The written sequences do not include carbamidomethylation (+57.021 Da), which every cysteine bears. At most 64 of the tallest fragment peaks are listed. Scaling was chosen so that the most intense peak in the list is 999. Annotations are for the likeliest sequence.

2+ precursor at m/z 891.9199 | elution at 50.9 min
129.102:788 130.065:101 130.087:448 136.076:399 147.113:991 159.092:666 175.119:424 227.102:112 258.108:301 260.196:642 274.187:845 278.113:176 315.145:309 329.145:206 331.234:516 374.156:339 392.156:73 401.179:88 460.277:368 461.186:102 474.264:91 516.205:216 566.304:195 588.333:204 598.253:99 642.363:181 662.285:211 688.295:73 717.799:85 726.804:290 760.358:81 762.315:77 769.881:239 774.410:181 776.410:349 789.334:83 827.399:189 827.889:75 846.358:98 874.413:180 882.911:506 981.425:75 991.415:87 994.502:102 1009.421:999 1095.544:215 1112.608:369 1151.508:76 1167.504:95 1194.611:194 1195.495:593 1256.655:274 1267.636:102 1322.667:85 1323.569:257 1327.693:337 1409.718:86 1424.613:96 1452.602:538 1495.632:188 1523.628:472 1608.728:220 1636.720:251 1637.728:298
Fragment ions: 147.113 [y1], 260.196 [y2], 331.234 [y3], 460.277 [y4], 588.333 [y5], 774.410 [y6], 994.502 [y8], 1095.544 [y9], 1267.636 [y11], 769.881 [y13++], 827.399 [y14++], 401.179 [b3], 516.205 [b4], 688.295 [b6], 789.334 [b7], 846.358 [b8], 1009.421 [b9], 1195.495 [b10], 598.253 [b10++], 1323.569 [b11], 662.285 [b11++], 1452.602 [b12], 726.804 [b12++], 1523.628 [b13], 762.315 [b13++], 1636.720 [b14], 129.102 [y1-H2O], 130.087 [y1-NH3], 991.415 [b9-H2O], 717.799 [b12-H2O++], 981.425 [a9], 1167.504 [a10], 1424.613 [a12], 1608.728 [a14], 882.911 [p-H2O++], 258.108 [QE internal], 315.145 [WQ internal], 329.145 [QEA internal], 136.076 [imm(Y)], 159.092 [imm(W)], 1637.728 [b14 iso1]
Call: EDRDTATGYWQEALK
Confidence in the match: high, 99%
Monoisotopic mass: 1781.8220 Da
Backbone bonds with an ion: 13 of 14
From protein: Adventurous gliding motility protein AgmK (agmK, Q1D2V1)
Organism: Myxococcus xanthus
Precursor neutral mass: 1781.825 Da
Stretches of unproven order: T5-A6

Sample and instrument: Species: Myxococcus xanthus DK 1622. The proteins were cleaved with trypsin. Instrument: Q Exactive.